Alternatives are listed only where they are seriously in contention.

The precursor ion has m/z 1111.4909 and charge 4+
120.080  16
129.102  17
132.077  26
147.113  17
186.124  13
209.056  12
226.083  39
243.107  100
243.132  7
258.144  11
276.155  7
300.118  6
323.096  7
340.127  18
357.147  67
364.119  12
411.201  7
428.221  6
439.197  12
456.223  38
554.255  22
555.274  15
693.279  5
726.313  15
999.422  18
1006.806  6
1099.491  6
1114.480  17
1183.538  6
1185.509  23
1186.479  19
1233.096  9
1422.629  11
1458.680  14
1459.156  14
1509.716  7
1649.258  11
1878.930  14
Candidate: NQNVSM(ox)ESEIYDTPENIVHGSGTQLFDHVADC(cam)LGDFMEK 0.90
Elemental formula: C188H284N50O69S3; Theoretical neutral mass: 4441.9413 Da; Precursor mass error: -1.5 ppm; Bond coverage: 10 of 38; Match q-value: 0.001; Protein: Hexokinase-1 (Hk1, P05708); Residues: 102-140; Taxon: Rattus norvegicus; Precursor neutral mass: 4441.934 Da; Residues whose order the peaks leave open: N1-Q2, S5-T13, P14-V29, A30-D31, C32-L33, G34-D35, F36-M37
Assigned peaks:
b2: 243.107
b3: 357.147
b2-NH3: 226.083
b4: 456.223
y10: 1185.509
y4: 554.255
y8: 999.422
b3-NH3: 340.127
y1-H2O: 129.102
y1: 147.113
immonium F: 120.080
y6: 726.313
y26++: 1458.680
int SM(ox)E: 364.119
b4-NH3: 439.197
y2-H2O: 258.144
y7-H2O++: 411.201
int EI: 243.132
y2: 276.155

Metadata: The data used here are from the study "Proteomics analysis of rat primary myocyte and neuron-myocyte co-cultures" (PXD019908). The sample material stems from Rattus norvegicus. The digest was prepared with trypsin. The measurements were made on Q Exactive.